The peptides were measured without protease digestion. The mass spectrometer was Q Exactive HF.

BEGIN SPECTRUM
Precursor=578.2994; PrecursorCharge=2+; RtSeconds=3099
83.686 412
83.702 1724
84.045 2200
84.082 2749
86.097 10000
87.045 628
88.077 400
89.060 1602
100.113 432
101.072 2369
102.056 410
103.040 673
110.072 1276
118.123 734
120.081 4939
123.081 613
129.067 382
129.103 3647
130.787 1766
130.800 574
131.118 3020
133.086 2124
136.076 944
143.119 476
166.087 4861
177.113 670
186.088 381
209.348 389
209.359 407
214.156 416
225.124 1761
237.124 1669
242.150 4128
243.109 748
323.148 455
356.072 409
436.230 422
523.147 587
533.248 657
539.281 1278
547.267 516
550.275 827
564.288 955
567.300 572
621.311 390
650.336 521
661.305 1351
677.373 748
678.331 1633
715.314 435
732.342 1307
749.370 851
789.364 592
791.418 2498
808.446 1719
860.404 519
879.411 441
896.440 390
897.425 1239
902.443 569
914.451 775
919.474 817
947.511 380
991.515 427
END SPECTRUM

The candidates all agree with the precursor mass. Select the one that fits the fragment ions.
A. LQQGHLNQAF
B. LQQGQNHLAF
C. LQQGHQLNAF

Best fit: A
A count of matched b and y ions gives 8 for A, 5 for B and 6 for C.

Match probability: 99%
Fragment ions: {"imm(Q-NH3)": 84.045, "imm(L/I)": 86.097, "imm(Q)": 101.072, "imm(H)": 110.072, "imm(F)": 120.081, "y1": 166.087, "int QG": 186.088, "a2": 214.156, "b2-NH3": 225.124, "y2": 237.124, "b2": 242.150, "int NQ": 243.109, "int QGH": 323.148, "int QGHL": 436.230, "b5-NH3": 547.267, "b5": 564.288, "b6": 677.373, "b7": 791.418, "y8-NH3": 897.425, "b8-NH3": 902.443, "y8": 914.451, "b8": 919.474}